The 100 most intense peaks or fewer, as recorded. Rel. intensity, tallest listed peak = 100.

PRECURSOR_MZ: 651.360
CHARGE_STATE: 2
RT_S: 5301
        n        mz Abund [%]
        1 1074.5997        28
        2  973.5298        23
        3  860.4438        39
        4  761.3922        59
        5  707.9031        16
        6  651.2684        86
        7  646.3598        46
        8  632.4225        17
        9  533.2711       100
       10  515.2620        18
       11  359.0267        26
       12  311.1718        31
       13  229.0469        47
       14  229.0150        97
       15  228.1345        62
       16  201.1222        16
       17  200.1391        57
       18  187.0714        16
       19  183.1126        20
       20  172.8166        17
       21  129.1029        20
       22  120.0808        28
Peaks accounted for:
- y5, 533.27
- y6 +L, 646.36
- y7 +D, 761.39
- y8 +V, 860.44
- y9 +L, 973.53
- y10 +T, 1074.60
- b2 +NL, 228.13
- y1-H2O, 129.10
- y5-H2O, 515.26
- b3-H2O, 311.17
- a2, 200.14
Suggested sequence: NLTLVDLPGMTK (very high)
Intensity explained: 55%; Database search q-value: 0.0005; Precursor neutral mass: 1300.705 Da

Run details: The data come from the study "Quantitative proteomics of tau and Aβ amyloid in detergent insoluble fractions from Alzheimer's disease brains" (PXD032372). Organism(s): Homo sapiens. Sample details: material: frontal cortex; clinical group: Alzheimer's disease. Digested with trypsin. Spectra from Orbitrap Eclipse, fragmentation method HCD.